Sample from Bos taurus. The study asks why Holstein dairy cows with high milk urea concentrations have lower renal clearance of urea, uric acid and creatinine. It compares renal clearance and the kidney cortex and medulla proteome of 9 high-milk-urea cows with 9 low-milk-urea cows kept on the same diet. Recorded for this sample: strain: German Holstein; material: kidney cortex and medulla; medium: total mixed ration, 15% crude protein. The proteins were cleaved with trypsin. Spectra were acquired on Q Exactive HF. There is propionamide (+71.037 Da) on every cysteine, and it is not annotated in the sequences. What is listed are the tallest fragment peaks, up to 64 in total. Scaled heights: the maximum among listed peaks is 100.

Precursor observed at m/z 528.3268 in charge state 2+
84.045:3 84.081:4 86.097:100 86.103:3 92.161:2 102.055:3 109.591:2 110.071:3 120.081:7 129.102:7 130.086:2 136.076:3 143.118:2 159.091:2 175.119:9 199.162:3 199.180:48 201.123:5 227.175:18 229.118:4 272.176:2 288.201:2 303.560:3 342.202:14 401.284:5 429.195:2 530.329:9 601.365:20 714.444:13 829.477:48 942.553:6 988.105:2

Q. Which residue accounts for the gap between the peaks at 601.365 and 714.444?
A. Peak-to-peak difference 113.079; matches leucine or isoleucine (L/I), residue mass 113.084.

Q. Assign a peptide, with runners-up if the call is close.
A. LLDLAELLR, 0.99

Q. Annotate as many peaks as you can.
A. 84.045 E-H2O immonium | 86.097 L/I immonium | 102.055 E immonium | 175.119 y1+ | 199.180 a2+ | 201.123 int LD-CO | 227.175 b2+ | 229.118 int LD | 288.201 y2+ | 342.202 b3+ | 401.284 y3+ | 429.195 int DLAE | 530.329 y4+ | 601.365 y5+ | 714.444 y6+ | 829.477 y7+ | 942.553 y8+

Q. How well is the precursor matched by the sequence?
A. With a calculated m/z of 528.3266, the error comes to +0.4 ppm.